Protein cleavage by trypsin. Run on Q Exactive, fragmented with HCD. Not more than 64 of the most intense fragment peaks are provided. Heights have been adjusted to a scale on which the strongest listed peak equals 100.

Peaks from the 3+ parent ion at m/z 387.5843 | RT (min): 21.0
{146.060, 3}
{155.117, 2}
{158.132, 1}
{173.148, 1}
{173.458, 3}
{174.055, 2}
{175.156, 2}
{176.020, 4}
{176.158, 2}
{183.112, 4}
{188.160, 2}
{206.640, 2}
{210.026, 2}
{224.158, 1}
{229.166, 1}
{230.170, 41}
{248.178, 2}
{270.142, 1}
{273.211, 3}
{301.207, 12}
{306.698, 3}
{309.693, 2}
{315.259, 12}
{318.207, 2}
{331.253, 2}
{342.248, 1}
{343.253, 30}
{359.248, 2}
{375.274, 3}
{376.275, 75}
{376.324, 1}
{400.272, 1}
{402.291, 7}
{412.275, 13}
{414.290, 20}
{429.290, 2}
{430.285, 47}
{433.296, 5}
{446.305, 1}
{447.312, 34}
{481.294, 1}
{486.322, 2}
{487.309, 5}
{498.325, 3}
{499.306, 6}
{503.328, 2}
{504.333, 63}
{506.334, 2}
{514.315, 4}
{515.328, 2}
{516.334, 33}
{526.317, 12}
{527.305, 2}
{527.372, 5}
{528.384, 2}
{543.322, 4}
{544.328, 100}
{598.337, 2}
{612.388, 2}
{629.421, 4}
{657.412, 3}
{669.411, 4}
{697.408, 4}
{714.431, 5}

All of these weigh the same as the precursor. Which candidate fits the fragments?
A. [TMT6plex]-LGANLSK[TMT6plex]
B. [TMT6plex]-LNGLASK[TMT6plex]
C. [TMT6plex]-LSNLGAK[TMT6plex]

Which one? C, [TMT6plex]-LSNLGAK[TMT6plex].

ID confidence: 0.98
Peak labels: [(544.33, "b3"), (376.28, "y1"), (504.33, "y3"), (430.29, "b2"), (230.17, "intact tag"), (447.31, "y2"), (516.33, "a3"), (343.25, "b1"), (412.28, "b2-H2O"), (526.32, "b3-H2O"), (315.26, "a1"), (402.29, "a2"), (487.31, "y3-NH3"), (714.43, "b5"), (697.41, "b5-NH3"), (629.42, "a4"), (657.41, "b4"), (486.32, "y3-H2O"), (527.31, "b3-NH3"), (359.25, "y1-NH3"), (224.16, "y2^2")]